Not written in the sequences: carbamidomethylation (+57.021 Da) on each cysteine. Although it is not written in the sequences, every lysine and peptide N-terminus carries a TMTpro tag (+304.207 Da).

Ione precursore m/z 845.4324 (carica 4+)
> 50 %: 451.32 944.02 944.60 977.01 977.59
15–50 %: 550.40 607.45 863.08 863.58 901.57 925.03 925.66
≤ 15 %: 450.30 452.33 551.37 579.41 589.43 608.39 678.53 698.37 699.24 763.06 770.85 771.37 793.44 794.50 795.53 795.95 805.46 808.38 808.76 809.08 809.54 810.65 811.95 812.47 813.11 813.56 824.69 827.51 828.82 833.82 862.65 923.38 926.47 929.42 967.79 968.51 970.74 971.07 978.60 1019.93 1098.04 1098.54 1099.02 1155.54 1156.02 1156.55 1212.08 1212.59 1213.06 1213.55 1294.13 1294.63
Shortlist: {"AEDGSVIDYELIDQDARDLYDAGVK": "99%"}
Calculated mass: 3377.7124 Da
Precursor mass error: -3.5 ppm
Explained intensity: 24%
Cleavages seen: 11 of 24
Neutral mass: 3377.700 Da
Annotated peaks:
  451.32 y1
  452.33 y1 iso1
  550.40 y2
  551.37 y2 iso1
  589.43 y3-H2O
  607.45 y3
  608.39 y3 iso1
  678.53 y4
  793.44 y5
  794.50 y5 iso1
  805.46 b12++
  863.08 b13++
  901.57 y21+++
  1098.04 b17++
  1156.02 b18++
  1212.59 b19++

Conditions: Organism: Homo sapiens. Sample details: material: cultured cells; mixed conditions: mesothelioma patient-derived cell lines 7T, 8T, 13T and healthy primary control cells. Digestion: trypsin. Acquired on Orbitrap Fusion Lumos with CID. Fragment tolerance: 0.5 m/z.